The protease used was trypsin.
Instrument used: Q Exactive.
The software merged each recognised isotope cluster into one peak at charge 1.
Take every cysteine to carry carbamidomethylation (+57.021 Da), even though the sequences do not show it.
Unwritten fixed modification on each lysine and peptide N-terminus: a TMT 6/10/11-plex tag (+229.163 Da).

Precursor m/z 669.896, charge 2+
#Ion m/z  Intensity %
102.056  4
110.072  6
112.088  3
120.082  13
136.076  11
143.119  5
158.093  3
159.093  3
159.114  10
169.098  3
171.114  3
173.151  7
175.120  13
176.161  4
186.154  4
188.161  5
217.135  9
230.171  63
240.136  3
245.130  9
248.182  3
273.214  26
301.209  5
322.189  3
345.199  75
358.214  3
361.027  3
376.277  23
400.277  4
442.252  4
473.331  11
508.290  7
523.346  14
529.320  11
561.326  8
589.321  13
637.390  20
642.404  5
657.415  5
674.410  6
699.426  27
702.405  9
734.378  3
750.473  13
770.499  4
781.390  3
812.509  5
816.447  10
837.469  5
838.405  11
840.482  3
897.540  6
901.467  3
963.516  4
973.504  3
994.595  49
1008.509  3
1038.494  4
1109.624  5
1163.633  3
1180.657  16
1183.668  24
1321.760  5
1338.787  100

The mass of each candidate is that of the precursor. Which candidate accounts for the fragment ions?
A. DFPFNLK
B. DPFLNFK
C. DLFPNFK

B, sequence DPFLNFK. The number of matched b and y ions is 6 for A, 12 for B and 8 for C.

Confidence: 0.99
Assigned peaks: [(120.082, "immonium F"), (230.171, "whole tag"), (345.199, "b1"), (358.214, "PFL internal"), (376.277, "y1"), (442.252, "b2"), (523.346, "y2"), (561.326, "a3"), (589.321, "b3"), (637.390, "y3"), (674.410, "a4"), (702.405, "b4"), (750.473, "y4"), (816.447, "b5"), (897.540, "y5"), (963.516, "b6"), (994.595, "y6"), (1338.787, "parent")]